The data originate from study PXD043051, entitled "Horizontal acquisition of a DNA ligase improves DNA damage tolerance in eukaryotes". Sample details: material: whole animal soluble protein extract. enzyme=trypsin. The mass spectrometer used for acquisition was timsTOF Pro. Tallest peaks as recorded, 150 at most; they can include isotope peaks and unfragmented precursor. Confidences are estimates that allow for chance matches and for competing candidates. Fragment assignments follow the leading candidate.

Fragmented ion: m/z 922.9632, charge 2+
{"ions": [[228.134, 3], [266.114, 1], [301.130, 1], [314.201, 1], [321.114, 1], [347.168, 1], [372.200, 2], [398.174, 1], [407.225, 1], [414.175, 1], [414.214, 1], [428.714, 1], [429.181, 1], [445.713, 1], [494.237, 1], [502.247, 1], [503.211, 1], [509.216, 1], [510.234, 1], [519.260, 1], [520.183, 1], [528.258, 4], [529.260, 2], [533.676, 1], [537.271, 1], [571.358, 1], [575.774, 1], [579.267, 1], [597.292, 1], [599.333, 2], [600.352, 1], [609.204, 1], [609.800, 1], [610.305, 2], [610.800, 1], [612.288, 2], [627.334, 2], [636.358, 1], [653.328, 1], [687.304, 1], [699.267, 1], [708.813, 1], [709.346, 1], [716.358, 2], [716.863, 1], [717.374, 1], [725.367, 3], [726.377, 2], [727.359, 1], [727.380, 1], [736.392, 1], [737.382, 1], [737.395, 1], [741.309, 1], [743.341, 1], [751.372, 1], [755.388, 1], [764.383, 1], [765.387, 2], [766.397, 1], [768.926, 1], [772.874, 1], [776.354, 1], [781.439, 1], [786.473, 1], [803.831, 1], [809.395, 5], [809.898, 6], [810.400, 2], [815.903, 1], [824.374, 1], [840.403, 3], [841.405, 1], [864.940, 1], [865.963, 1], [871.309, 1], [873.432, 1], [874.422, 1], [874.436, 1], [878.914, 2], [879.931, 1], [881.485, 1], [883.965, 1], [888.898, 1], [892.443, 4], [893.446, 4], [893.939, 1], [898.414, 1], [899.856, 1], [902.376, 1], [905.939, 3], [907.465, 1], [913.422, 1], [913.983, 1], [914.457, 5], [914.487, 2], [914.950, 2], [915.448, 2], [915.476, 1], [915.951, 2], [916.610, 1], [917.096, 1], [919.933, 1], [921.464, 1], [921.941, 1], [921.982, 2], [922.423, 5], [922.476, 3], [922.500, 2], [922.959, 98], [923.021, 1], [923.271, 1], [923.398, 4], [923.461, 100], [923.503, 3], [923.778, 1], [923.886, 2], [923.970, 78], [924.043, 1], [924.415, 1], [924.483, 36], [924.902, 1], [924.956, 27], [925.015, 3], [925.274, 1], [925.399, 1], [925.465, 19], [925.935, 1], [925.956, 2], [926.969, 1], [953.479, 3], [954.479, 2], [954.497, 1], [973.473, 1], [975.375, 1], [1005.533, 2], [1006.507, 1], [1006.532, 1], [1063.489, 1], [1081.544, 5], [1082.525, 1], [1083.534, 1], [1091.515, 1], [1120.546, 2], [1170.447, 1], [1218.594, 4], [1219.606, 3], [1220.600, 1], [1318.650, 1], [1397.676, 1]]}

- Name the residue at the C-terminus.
  Residue: arginine (R).

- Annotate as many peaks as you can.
  612.288: y5, 725.367: y6 +L, 840.403: y7 +D, 953.479: y8 +L, 1081.544: y9 +Q, 1218.594: y10 +H, 609.800: y10²⁺, 716.358: y12²⁺ +NV, 809.395: y13²⁺ +W, 873.432: y14²⁺ +Q, 228.134: b2 +VQ, 414.214: b3 +W, 528.258: b4 +N, 627.334: b5 +V, 764.383: b6 +H, 892.443: b7 +Q, 1005.533: b8 +L, 1120.546: b9 +D, 610.305: b5-NH3, 874.422: b7-H2O, 599.333: a5, 736.392: a6, 914.457: precursor-NH3²⁺, 922.959: precursor²⁺, 494.237: HQLD internal, 529.260: b4+i, 716.863: y12²⁺+i, 809.898: y13²⁺+i, 810.400: y13²⁺+2i, 841.405: y7+i, 893.446: b7+i, 954.479: y8+i, 1006.532: b8+i, 1219.606: y10+i, 1220.600: y10+2i

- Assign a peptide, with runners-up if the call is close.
  VQWNVHQLDLNEGHR
Confidence: firm

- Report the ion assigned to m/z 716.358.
  The ion y12²⁺ gives the peak at m/z 716.358; it corresponds to the last 12 residues (NVHQLDLNEGHR), charge 2+.

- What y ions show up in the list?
  y5, y6, y7, y8, y9, y10, y12, y13 and y14.

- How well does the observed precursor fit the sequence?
  m/z calculated: 922.9612. Resulting error: +2.2 ppm.